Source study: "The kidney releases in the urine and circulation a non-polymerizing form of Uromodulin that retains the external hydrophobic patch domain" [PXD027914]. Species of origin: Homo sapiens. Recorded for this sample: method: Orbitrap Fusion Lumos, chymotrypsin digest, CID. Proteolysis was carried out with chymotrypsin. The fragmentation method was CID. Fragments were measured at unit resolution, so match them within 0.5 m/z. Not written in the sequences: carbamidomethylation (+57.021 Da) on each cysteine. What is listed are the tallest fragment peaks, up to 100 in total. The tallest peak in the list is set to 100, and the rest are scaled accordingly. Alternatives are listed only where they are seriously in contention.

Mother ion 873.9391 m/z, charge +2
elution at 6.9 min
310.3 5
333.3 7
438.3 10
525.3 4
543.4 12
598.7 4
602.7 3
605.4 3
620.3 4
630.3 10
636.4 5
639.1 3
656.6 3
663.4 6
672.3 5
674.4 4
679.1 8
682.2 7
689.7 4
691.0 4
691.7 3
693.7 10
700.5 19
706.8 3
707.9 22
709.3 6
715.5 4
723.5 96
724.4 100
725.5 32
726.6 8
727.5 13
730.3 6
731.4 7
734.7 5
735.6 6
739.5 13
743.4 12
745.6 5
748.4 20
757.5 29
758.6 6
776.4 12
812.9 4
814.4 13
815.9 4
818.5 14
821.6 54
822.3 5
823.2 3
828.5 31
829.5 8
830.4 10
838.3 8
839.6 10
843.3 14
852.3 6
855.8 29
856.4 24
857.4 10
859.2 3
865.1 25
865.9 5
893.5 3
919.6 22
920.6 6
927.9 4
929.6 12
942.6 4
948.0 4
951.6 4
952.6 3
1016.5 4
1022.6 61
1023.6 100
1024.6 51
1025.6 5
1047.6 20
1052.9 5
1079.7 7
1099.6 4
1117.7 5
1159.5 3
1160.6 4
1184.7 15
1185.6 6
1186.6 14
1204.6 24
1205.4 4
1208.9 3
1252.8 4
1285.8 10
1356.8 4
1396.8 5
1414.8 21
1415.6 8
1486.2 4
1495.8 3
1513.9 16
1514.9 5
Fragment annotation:
333.3  y3
525.3  y5-H2O
543.4  y5
672.3  a6
679.1  y13(2+)
700.5  b6
707.9  b13(2+)
731.4  y7
743.4  y14(2+)
757.5  b14(2+)
818.5  y8
821.6  b15(2+)
828.5  b7
829.5  b7 13C
865.1  prec-H2O(2+)
919.6  y9
920.6  y9 13C
929.6  b8
1016.5  b9
1047.6  y10
1099.6  b10-H2O
1117.7  b10
1184.7  y11
1185.6  y11 13C
1186.6  b11-H2O
1204.6  b11
1205.4  b11 13C
1285.8  y12
1356.8  y13
1396.8  b13-H2O
1414.8  b13
1415.6  b13 13C
1495.8  b14-H2O
1513.9  b14
1514.9  b14 13C
Rank 1: TCEATHKTSTSPIVKS
Confidence: almost certain
Next best: nothing close
Monoisotopic mass: 1745.8618 Da
Precursor mass error: +1.1 ppm
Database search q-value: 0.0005
Residues whose order the peaks leave open: T1-C2, P12-I13